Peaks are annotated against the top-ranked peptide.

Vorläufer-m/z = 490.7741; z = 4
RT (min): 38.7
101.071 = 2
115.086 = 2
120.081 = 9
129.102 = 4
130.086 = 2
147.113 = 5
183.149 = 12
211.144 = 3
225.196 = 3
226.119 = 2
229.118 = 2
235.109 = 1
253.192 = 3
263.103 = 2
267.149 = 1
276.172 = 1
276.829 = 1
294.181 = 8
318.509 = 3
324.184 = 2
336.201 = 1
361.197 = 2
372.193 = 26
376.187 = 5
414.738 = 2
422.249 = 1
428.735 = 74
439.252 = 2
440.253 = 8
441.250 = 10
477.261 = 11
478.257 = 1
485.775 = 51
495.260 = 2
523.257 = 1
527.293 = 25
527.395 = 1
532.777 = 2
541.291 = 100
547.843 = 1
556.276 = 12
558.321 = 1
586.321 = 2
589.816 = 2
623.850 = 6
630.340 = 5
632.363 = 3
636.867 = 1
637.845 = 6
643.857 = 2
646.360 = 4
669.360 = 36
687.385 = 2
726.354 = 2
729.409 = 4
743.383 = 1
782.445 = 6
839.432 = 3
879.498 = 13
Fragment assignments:
147.113 y1
294.181 y2
441.250 y3
556.276 y4
669.360 y5
782.445 y6
879.498 y7
440.253 y7^2
743.383 b6
372.193 b6^2
428.735 b7^2
477.261 b8^2
318.509 b8^3
541.291 b9^2
361.197 b9^3
589.816 b10^2
646.360 b11^2
129.102 y1-H2O
130.086 y1-NH3
276.172 y2-H2O
726.354 b6-NH3
839.432 b7-NH3
532.777 b9-NH3^2
637.845 b11-NH3^2
183.149 int(LP-CO)
211.144 int(LP)
226.119 int(PQ)
229.118 int(DL)
235.109 int(DF-CO)
263.103 int(DF)
376.187 int(LDF)
439.252 int(PILD)
523.257 int(LDFF)
586.321 int(PILDF)
101.071 imm Q
120.081 imm F
Possible peptides:
1) LRSDRDLPQPILDFFK (confidence 99%)
Calculated mass: 1959.0578 Da; Mass error: +4.8 ppm; Share of listed intensity explained: 76%; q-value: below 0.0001; Taxon: Akkermansia muciniphila; Neutral mass: 1959.067 Da; Residues whose order the peaks leave open: L1-D6

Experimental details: Taxonomy: Akkermansia muciniphila ATCC BAA-835. Conditions of this sample: strain: MucT (ATCC BAA-835); material: cells; medium: basal medium; treatment: vehicle control; time: 21 h. The protease used was trypsin. The measurements used Orbitrap Exploris 480 as the mass spectrometer and HCD for fragmentation.